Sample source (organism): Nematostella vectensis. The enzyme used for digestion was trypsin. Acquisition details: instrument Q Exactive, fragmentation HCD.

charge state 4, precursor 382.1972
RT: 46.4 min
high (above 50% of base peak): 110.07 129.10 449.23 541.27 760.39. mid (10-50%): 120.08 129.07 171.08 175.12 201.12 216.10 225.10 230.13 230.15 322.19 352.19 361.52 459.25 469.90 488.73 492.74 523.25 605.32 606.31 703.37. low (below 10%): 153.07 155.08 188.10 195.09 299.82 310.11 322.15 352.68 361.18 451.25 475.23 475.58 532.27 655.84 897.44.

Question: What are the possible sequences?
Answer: TNTKPSHGPFHFR
Probability: 99%

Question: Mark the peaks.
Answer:
110.07	immonium H
120.08	immonium F
155.08	internal-GP
175.12	y1
188.10	a2
195.09	internal-HG
216.10	b2
225.10	internal-SH
230.13	y3^2
230.15	internal-TK
299.82	y7^3
322.15	internal-PSH
322.19	y2
352.19	y5^2
361.18	y9^3
361.52	y9^3 M+1
449.23	y7^2
459.25	y3
475.58	y12^3
492.74	y8^2
532.27	y9-H2O^2
541.27	y9^2
605.32	y10^2
606.31	y4
655.84	y11^2
703.37	y5
760.39	y6
897.44	y7

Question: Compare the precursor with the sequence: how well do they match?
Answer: Expected m/z 382.1969; deviation +0.7 ppm.

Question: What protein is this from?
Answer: Large ribosomal subunit protein uL13 (NEMVEDRAFT_v1g188032, A7SBZ8), residues 62 to 74.